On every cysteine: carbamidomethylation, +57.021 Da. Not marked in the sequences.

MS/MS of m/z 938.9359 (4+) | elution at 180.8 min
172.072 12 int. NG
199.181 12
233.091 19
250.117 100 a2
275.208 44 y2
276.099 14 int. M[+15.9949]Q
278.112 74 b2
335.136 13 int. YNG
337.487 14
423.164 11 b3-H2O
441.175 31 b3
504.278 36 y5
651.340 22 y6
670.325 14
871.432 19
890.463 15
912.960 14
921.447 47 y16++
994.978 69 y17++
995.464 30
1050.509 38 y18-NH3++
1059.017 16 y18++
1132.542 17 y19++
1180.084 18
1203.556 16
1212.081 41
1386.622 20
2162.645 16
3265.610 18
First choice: NYYNGVTGVDTFGTM[+15.9949]QFTSDFQERDIVFGGDKK [highly likely]
Modified residues: oxidation on M15 | Precursor error: +1.2 ppm | Bond coverage: 9 of 32 | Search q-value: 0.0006 | Stretches of unproven order: N1-Y2, N4-T14, T18-V27, G29-D31

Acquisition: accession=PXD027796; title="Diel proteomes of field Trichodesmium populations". Recorded for this sample: organism: Trichodesmium; material: colonies of mixed morphology; setting: open ocean surface, subtropical Atlantic; extract: SDS protein extract, tryptic digest. Proteolysis: trypsin. Acquisition instrument: Q Exactive HF.